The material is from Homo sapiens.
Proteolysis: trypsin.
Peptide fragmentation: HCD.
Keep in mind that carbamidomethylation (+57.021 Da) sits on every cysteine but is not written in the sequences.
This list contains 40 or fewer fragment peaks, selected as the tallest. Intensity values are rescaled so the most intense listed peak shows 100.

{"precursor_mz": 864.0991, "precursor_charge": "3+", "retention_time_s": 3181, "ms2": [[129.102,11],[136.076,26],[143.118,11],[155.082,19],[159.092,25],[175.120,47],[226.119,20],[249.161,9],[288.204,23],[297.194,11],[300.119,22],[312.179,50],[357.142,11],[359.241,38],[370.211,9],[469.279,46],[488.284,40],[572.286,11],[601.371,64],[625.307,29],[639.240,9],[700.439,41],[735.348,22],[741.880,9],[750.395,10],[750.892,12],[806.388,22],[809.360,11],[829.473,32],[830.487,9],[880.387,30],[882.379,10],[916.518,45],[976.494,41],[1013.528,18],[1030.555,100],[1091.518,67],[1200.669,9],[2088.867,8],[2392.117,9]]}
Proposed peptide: KEQWYAGIN[Deamidated]PSDGINSEVLEAIR, 99%
Precursor mass error: +1.7 ppm
Matched intensity: 71%
Source protein: Mitotic interactor and substrate of PLK1 (MISP, Q8IVT2)
Observed mass: 2589.275 Da
Stretches of unproven order: K1-W4, G7-I8, P10-D12, G13-I14
Fragment assignments:
175.120 y1+
288.204 y2+
359.241 y3+
488.284 y4+
601.371 y5+
700.439 y6+
829.473 y7+
916.518 y8+
1030.555 y9+
1200.669 y11+
750.395 y14++
572.286 b4+
735.348 b5+
806.388 b6+
976.494 b8+
1091.518 b9+
1013.528 y9-NH3+
741.880 y14-NH3++
300.119 internal N[Deamidated]PS
357.142 internal PSDG
136.076 Y immonium
159.092 W immonium
750.892 y14++ isotope